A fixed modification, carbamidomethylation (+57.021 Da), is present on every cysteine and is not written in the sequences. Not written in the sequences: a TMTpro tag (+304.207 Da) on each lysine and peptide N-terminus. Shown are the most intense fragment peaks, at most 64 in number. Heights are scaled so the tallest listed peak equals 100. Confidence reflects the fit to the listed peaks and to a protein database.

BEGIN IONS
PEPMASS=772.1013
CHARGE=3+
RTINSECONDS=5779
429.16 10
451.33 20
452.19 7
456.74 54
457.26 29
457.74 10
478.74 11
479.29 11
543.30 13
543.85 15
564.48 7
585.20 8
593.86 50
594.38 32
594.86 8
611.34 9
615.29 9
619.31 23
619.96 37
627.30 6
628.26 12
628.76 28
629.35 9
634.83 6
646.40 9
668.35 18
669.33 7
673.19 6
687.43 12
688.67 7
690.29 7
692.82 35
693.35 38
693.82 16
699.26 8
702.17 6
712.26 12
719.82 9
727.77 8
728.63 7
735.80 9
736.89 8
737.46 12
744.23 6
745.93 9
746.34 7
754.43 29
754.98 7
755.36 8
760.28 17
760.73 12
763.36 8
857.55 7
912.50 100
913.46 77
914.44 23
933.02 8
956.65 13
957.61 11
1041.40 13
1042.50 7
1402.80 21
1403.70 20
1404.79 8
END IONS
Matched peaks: y1+ at 451.33, y2+ at 611.34, y3+ at 668.35, y5+ at 912.50, y5++ at 456.74, y6+ at 1041.40, y8++ at 615.29, b4+ at 687.43, b6+ at 857.55, b7+ at 956.65, b8++ at 543.30, b9++ at 593.86, b11+ at 1402.80, b11++ at 702.17, b11-H2O++ at 692.82, y1+ 13C at 452.19, y3+ 13C at 669.33, y6+ 13C at 1042.50, b11+ 13C at 1403.70
Best match: LAVVLGVETSEPFGCK (near certain, 99%)
Formula: C92[13C]14H174N20[15N]4O30S; Error: -3.4 ppm; Share of listed intensity explained: 39%; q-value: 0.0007; Species: Streptomyces formicae; Order taken from the database: L1-V4, L5-G6, P12-F13

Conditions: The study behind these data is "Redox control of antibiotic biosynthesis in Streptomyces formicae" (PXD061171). The sample comes from Streptomyces formicae. Experimental condition: material: whole-cell biomass; medium: SFM agar; time: 5 days growth. Digestion enzyme: trypsin. Fragmentation: CID; instrument: Orbitrap Eclipse. Fragment masses are of low resolution, good to about 0.5 m/z.